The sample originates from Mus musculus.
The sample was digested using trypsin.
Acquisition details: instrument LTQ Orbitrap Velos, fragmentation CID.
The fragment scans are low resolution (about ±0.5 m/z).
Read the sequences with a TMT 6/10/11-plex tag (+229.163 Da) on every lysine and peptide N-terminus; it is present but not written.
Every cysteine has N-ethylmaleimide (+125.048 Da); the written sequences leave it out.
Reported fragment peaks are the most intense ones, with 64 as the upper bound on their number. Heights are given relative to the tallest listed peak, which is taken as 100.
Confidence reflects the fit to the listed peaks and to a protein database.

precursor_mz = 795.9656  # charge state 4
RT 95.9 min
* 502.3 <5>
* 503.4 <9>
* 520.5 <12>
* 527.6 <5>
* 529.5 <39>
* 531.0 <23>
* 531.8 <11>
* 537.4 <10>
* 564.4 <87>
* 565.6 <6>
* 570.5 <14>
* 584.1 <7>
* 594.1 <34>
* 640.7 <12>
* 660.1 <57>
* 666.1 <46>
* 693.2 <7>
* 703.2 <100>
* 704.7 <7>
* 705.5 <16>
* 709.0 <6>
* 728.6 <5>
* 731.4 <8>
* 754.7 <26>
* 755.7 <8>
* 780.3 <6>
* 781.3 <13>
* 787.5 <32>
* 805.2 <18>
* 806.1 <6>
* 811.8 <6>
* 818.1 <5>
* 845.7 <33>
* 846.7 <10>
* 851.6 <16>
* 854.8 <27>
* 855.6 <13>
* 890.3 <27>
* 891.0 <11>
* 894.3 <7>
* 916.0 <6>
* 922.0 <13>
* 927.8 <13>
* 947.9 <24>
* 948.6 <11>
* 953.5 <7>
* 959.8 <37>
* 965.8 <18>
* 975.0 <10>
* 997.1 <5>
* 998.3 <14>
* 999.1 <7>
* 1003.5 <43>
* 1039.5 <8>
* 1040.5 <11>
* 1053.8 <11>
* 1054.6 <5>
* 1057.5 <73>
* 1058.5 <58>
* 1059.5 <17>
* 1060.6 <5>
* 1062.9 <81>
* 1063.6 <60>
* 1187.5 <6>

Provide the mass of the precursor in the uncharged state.
The value is 3179.833 Da, the product of (m/z − 1.00728) and 4.

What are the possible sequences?
QKVPAALLEVTVADTEPTQTQTLLR [very strong]

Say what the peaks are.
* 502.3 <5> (y4)
* 503.4 <9> (unassigned)
* 520.5 <12> (unassigned)
* 527.6 <5> (unassigned)
* 529.5 <39> (y9 2+)
* 531.0 <23> (unassigned)
* 531.8 <11> (unassigned)
* 537.4 <10> (unassigned)
* 564.4 <87> (unassigned)
* 565.6 <6> (unassigned)
* 570.5 <14> (unassigned)
* 584.1 <7> (b7 2+)
* 594.1 <34> (y10 2+)
* 640.7 <12> (b8 2+)
* 660.1 <57> (unassigned)
* 666.1 <46> (unassigned)
* 693.2 <7> (unassigned)
* 703.2 <100> (unassigned)
* 704.7 <7> (unassigned)
* 705.5 <16> (unassigned)
* 709.0 <6> (unassigned)
* 728.6 <5> (unassigned)
* 731.4 <8> (y6)
* 754.7 <26> (b10 2+)
* 755.7 <8> (unassigned)
* 780.3 <6> (unassigned)
* 781.3 <13> (unassigned)
* 787.5 <32> (unassigned)
* 805.2 <18> (b11 2+)
* 806.1 <6> (unassigned)
* 811.8 <6> (unassigned)
* 818.1 <5> (unassigned)
* 845.7 <33> (b12-H2O 2+)
* 846.7 <10> (unassigned)
* 851.6 <16> (unassigned)
* 854.8 <27> (b12 2+)
* 855.6 <13> (unassigned)
* 890.3 <27> (b13 2+)
* 891.0 <11> (unassigned)
* 894.3 <7> (unassigned)
* 916.0 <6> (unassigned)
* 922.0 <13> (unassigned)
* 927.8 <13> (unassigned)
* 947.9 <24> (b14 2+)
* 948.6 <11> (unassigned)
* 953.5 <7> (unassigned)
* 959.8 <37> (unassigned)
* 965.8 <18> (unassigned)
* 975.0 <10> (unassigned)
* 997.1 <5> (unassigned)
* 998.3 <14> (b15 2+)
* 999.1 <7> (unassigned)
* 1003.5 <43> (unassigned)
* 1039.5 <8> (y9-H2O)
* 1040.5 <11> (unassigned)
* 1053.8 <11> (b6 or b16-H2O 2+)
* 1054.6 <5> (unassigned)
* 1057.5 <73> (y9)
* 1058.5 <58> (y9 13C)
* 1059.5 <17> (unassigned)
* 1060.6 <5> (unassigned)
* 1062.9 <81> (b16 2+)
* 1063.6 <60> (unassigned)
* 1187.5 <6> (unassigned)

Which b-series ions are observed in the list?
b7, b8, b10, b11, b12, b13, b14, b15 and b16.

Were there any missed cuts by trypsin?
The sequence shows 1: after K2.